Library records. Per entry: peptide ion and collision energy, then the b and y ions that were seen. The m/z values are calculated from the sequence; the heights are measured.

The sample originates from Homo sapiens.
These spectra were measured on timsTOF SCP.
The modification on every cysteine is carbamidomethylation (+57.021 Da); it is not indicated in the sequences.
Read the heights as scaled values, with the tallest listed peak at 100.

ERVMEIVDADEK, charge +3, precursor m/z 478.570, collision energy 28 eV
276.155	69	y2
286.151	46	b2
338.661	52	y6++
385.219	55	b3
391.182	40	y3
462.219	62	y4
516.260	58	b4
577.246	71	y5
645.302	100	b5
676.315	58	y6
758.387	73	b6
857.455	23	b7

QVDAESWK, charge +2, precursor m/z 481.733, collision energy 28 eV
333.192	99	y2
420.224	62	y3
549.267	71	y4
620.304	72	y5
735.331	100	y6
834.399	96	y7

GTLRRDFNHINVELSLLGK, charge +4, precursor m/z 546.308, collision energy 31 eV
317.218	64	y3
430.302	74	y4
517.334	92	y5
549.284	100	b9++
605.826	78	b10++
630.419	61	y6
662.847	54	b11++
712.381	68	b12++
759.461	64	y7
776.903	63	b13++
846.458	63	b7
933.503	46	b16++

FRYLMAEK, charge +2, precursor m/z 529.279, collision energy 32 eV
276.155	68	y2
304.177	67	b2
347.193	65	y3
467.240	100	b3
478.233	32	y4
580.324	99	b4
591.317	52	y5
711.365	99	b5
754.380	30	y6
782.402	91	b6
910.482	37	y7
911.444	83	b7

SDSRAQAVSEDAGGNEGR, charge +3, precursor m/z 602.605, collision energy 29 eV
323.151	29	b6++
358.670	21	b7++
388.170	25	y8++
408.204	35	b8++
446.199	21	b4
451.720	28	b9++
452.691	25	y9++
475.226	22	y4
496.207	18	y10++
516.241	36	b10++
517.237	10	b5
532.247	63	y5
573.755	60	b11++
589.269	100	y6
609.273	30	b12++
637.784	28	b13++
645.289	15	y13++
645.295	32	b6
660.306	21	y7
716.332	20	b7
775.333	37	y8
815.401	13	b8
902.433	14	b9
904.375	17	y9
991.408	23	y10
1031.475	18	b10
1146.502	9	b11
1161.513	16	y12
1274.561	9	b13